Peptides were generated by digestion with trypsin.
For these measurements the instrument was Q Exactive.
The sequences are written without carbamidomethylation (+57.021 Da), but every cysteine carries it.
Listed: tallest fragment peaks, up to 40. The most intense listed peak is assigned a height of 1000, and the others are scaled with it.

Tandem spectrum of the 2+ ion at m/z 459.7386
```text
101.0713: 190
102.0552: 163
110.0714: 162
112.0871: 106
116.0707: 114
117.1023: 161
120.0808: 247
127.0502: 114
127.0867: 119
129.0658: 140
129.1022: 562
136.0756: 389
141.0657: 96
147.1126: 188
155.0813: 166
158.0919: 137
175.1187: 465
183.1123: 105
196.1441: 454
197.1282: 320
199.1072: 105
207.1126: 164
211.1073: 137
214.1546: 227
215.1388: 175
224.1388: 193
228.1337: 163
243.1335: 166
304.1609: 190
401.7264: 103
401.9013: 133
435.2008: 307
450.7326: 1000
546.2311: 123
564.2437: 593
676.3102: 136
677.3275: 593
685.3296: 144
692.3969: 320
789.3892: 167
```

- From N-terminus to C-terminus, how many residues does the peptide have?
  7 residues long.

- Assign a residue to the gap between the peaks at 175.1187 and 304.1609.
  The residue mass of glutamate (E) is 129.0426, which matches the gap of 129.0422.

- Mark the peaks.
  175.1187,y1
304.1609,y2
435.2008,y3
564.2437,y4
677.3275,y5
158.0919,y1-17
546.2311,y4-18
224.1388,b2-18
101.0713,a1
214.1546,a2
450.7326,p-18^2+
215.1388,int(IE-28)
243.1335,int(IE)
102.0552,immonium E
112.0871,immonium R-17

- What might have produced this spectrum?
  QLIEMER
Est. probability: 99%

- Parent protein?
  arginine kinase (Bm4166, A0A0H5S497), residues 358 to 364.